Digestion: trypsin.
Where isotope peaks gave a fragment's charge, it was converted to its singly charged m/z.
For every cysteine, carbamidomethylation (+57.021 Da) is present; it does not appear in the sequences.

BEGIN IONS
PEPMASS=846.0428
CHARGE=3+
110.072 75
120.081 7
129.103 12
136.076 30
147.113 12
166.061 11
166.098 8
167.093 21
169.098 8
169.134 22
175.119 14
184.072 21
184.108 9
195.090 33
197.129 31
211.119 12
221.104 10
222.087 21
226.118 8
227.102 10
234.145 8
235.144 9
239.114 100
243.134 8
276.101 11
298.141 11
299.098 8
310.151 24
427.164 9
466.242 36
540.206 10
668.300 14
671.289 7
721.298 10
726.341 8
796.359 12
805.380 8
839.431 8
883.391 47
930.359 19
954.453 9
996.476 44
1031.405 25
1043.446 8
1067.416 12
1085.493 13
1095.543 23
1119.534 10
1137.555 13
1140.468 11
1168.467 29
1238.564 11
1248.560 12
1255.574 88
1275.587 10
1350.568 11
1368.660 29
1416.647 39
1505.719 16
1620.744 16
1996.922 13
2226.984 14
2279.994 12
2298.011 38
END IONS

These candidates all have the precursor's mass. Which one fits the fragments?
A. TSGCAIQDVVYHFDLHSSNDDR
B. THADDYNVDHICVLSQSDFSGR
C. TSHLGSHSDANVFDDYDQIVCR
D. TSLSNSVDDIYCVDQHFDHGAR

THADDYNVDHICVLSQSDFSGR, option B.

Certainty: 0.99
What each peak is: 175.12 [y1]; 466.24 [y4]; 668.30 [y6]; 796.36 [y7]; 883.39 [y8]; 996.48 [y9]; 1095.54 [y10]; 1255.57 [y11]; 1368.66 [y12]; 1505.72 [y13]; 1620.74 [y14]; 1996.92 [y17]; 2226.98 [y19]; 2298.01 [y20]; 239.11 [b2]; 310.15 [b3]; 540.21 [b5]; 1031.41 [b9]; 1168.47 [b10]; 721.30 [b12²⁺]; 2279.99 [y20-H2O]; 221.10 [b2-H2O]; 211.12 [a2]; 1140.47 [a10]; 110.07 [immonium H]; 120.08 [immonium F]; 136.08 [immonium Y]